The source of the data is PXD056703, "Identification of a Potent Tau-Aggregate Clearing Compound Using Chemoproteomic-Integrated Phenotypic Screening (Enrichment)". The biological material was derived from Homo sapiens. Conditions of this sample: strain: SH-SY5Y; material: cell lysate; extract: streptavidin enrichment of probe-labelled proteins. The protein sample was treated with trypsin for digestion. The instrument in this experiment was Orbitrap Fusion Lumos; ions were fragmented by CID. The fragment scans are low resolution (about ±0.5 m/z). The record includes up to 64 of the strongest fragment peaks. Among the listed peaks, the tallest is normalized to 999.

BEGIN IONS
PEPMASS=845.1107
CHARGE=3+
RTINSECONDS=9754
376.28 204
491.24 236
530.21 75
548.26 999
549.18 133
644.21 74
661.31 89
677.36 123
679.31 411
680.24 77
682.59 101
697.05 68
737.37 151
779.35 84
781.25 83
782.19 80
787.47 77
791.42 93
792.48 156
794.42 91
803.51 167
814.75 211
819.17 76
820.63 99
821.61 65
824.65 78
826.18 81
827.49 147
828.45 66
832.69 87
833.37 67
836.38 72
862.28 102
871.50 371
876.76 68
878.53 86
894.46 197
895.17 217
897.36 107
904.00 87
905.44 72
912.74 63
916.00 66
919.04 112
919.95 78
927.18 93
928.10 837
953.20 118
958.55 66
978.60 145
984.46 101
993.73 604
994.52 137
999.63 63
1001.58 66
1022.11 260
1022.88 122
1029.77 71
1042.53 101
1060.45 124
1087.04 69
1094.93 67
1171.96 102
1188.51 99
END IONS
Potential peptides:
  SINPDEAVAYGAAVQAAILMGDK[+229.1629] [99%]
Monoisotopic mass: 2532.3097 Da
Precursor mass error: +0.2 ppm
Share of listed intensity explained: 62%
Cleavages seen: 11 of 22
Precursor neutral mass: 2532.310 Da
Residues whose order the peaks leave open: S1-A7, V8-A9, G11-A12, A13-A16
Peaks accounted for: {"y3": 548.26, "b19^2+": 928.10, "b20^2+": 993.73, "y4": 679.31, "b18^2+": 871.50, "b21^2+": 1022.11, "y2": 491.24, "b17^2+": 814.75, "y1": 376.28, "y5": 792.48, "y13^2+": 737.37, "y3 iso1": 549.18, "b10": 1060.45, "b19-H2O^2+": 919.04, "b9": 897.36, "b20-H2O^2+": 984.46, "b10-H2O": 1042.53, "b12": 1188.51, "y4-H2O": 661.31, "y16^2+": 904.00, "b16^2+": 779.35, "y4 iso1": 680.24, "y14^2+": 819.17, "y3-H2O": 530.21, "y6": 905.44, "y7-H2O": 958.55}